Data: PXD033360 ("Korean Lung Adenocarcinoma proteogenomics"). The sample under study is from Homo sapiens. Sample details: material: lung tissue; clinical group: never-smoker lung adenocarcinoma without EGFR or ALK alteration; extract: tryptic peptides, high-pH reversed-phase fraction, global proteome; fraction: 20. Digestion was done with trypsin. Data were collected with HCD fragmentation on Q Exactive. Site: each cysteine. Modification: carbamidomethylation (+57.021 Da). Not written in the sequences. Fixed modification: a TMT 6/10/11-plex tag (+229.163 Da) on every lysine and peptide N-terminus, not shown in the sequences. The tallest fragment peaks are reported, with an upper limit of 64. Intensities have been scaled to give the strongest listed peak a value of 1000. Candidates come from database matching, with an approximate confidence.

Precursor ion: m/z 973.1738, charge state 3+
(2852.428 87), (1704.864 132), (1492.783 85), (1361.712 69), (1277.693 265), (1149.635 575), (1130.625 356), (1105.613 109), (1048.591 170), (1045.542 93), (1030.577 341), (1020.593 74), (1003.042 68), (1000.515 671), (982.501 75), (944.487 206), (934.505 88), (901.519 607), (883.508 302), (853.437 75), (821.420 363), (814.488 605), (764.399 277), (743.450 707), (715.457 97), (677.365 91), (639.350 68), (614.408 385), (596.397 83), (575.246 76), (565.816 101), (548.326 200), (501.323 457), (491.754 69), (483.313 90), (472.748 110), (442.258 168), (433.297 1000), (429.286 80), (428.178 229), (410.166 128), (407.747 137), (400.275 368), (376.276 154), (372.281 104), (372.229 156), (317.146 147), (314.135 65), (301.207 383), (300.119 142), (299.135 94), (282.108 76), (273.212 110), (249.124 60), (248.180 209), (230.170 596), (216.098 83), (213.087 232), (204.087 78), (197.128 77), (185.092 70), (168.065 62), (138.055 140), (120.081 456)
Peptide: AVTLEASFTPDSQFIM(ox)IGSEDGK
Probability correct: 0.90
PTMs: oxidation on M16 | Formula: C123[13C]8H207N27[15N]2O43S | Explained intensity: 77% | Backbone bonds with an ion: 17 of 22 | Source protein: WD repeat-containing protein 82 (WDR82, Q6UXN9) | Species: Homo sapiens | Order taken from the database: P10-D11, S12-M16
Fragment assignments: imm F (120.08), int. PD-CO (185.09), int. PD (213.09), int. SQ (216.10), intact tag (230.17), int. FT (249.12), a1 (273.21), int. PDS-H2O (282.11), int. PDS (300.12), b1 (301.21), int. TPD (314.14), a2 (372.28), y1 (376.28), b2 (400.28), int. PDSQ (428.18), y2 (433.30), b3-H2O (483.31), b3 (501.32), y3 (548.33), int. PDSQF (575.25), b4-H2O (596.40), b4 (614.41), y4 (677.37), a5 (715.46), b5 (743.45), y5 (764.40), b6 (814.49), y6 (821.42), b7-H2O (883.51), b7 (901.52), y7 (934.51), a8 (1020.59), b8-H2O (1030.58), b8 (1048.59), y9-CH4SO (1130.63), b9 (1149.64), y10-CH4SO (1277.69), b11 (1361.71), y12-CH4SO (1492.78), y14-CH4SO (1704.86)